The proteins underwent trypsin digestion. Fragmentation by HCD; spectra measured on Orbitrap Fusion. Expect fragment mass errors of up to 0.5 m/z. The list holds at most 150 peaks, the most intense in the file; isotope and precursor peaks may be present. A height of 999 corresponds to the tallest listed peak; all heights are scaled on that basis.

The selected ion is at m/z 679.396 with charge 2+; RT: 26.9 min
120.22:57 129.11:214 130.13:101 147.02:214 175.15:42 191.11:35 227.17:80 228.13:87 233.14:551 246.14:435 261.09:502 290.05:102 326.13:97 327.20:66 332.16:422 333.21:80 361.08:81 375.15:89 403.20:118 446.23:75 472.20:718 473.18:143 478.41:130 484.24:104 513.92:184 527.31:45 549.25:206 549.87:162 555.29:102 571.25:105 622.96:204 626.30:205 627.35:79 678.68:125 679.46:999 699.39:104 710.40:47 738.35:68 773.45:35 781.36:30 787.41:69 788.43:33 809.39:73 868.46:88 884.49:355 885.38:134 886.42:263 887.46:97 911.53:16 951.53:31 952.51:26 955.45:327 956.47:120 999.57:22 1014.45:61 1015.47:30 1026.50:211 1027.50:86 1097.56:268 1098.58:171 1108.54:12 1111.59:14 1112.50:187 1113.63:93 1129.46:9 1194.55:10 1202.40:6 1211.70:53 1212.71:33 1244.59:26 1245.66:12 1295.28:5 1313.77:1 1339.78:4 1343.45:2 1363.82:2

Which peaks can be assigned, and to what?
y1+ (147.02), y2+ (246.14), y3+ (375.15), y4+ (472.20), y5+ (571.25), y6+ (699.39), y8+ (884.49), y9+ (955.45), y9++ (478.41), y10+ (1026.50), y10++ (513.92), y11+ (1097.56), y11++ (549.25), y12+ (1244.59), y12++ (622.96), b2+ (261.09), b3+ (332.16), b4+ (403.20), b8+ (787.41), b9+ (886.42), b11+ (1112.50), b12+ (1211.70), y1-H2O+ (129.11), y2-H2O+ (228.13), y7-H2O+ (809.39), b9-H2O+ (868.46), b12-NH3+ (1194.55), a2+ (233.14), a5+ (446.23), y4+ M+1 (473.18), b8+ M+1 (788.43), y8+ M+1 (885.38), b9+ M+1 (887.46), y9+ M+1 (956.47), y10+ M+1 (1027.50), y11+ M+1 (1098.58), b11+ M+1 (1113.63), b12+ M+1 (1212.71), y12+ M+1 (1245.66)

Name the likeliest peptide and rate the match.
LFAAAGQKVPEVK
Reliability: confident
Could also be: none